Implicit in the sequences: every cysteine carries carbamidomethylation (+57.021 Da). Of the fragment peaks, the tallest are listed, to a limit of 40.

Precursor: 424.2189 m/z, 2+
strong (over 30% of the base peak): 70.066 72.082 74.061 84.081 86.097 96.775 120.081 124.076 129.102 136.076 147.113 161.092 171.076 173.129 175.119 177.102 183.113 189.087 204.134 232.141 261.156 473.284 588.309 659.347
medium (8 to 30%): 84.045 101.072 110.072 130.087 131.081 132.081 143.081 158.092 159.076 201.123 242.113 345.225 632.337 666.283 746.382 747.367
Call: TSADQLGR - 0.99
Mods: none | Chemical formula: C33H58N12O14 | Theoretical neutral mass: 846.4195 Da | Cleavages seen: 7 of 7 | Residues whose order the peaks leave open: none
Marked peaks: 74.061: a1 | 86.097: Imm-L/I | 161.092: a2 | 659.347: y6 | 189.087: b2 | 175.119: y1 | 588.309: y5 | 171.076: b2-H2O | 232.141: y2 | 473.284: y4 | 746.382: y7 | 158.092: y1-NH3 | 84.045: Imm-Q-NH3 | 101.072: Imm-Q | 159.076: internal SA | 345.225: y3 | 131.081: internal SA-CO | 242.113: b3-H2O

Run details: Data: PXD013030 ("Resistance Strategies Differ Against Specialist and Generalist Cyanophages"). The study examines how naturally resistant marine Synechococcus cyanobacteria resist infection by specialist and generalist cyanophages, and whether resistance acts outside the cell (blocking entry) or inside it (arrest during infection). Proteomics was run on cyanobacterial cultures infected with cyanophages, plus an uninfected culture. Conditions of this sample: organism: Synechococcus; treatment: cyanophage infection. Digestion enzyme: trypsin. Fragmentation by HCD; spectra measured on Q Exactive.